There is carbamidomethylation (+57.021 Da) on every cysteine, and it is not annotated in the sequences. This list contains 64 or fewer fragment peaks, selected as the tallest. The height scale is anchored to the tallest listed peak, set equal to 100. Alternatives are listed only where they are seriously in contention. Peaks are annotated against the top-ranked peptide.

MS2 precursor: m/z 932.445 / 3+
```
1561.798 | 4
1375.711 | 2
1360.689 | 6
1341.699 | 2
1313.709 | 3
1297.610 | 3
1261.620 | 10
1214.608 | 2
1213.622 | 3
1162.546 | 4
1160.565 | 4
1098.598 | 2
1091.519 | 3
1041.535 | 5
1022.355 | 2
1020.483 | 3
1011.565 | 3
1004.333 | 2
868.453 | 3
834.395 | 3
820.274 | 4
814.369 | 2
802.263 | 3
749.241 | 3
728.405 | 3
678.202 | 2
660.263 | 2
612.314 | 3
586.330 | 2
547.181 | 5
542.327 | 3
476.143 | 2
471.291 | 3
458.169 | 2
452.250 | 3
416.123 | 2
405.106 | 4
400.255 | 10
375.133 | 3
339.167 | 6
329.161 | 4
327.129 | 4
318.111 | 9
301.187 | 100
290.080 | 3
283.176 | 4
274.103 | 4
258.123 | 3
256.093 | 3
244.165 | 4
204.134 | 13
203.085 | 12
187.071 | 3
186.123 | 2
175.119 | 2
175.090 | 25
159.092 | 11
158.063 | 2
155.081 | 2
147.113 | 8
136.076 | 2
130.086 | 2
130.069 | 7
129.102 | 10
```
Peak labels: 147.113 [y1]; 204.134 [y2]; 301.187 [y3]; 400.255 [y4]; 471.291 [y5]; 542.327 [y6]; 728.405 [y7]; 1011.565 [y10]; 1098.598 [y11]; 1213.622 [y12]; 1561.798 [y15]; 1160.565 [y22^2+]; 203.085 [b2]; 318.111 [b3]; 375.133 [b4]; 1022.355 [b10]; 129.102 [y1-H2O]; 130.086 [y1-NH3]; 186.123 [y2-H2O]; 283.176 [y3-H2O]; 458.169 [b5-H2O]; 175.090 [a2]; 155.081 [int(PG)]; 187.071 [int(AD)]; 256.093 [int(DGT-H2O)]; 258.123 [int(WA)]; 274.103 [int(DGT)]; 290.080 [int(CQ(deam))]; 329.161 [int(WAA)]; 405.106 [int(CQ(deam)D)]; 476.143 [int(CQ(deam)DA)]; 612.314 [int(PSVWAA)]; 136.076 [imm(Y)]; 159.092 [imm(W)]
Best hit: MADGTCQ(deam)DAAIVGYKDSPSVWAAVPGK, 0.75; else MADGTCQDAAIVGYKDSPSVWAAVPGK as its M+1 isotope, 0.25
Protein's organism: Homo sapiens; Precursor neutral mass: 2794.313 Da

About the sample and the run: Derived from Homo sapiens. Sample conditions: clinical group: histologically normal; time: adult; material: gallbladder; extract: basic reversed-phase peptide fractionation; method: basic reversed-phase fractionation, LTQ Orbitrap Elite; fraction: 11. MS2 fragmentation method: HCD.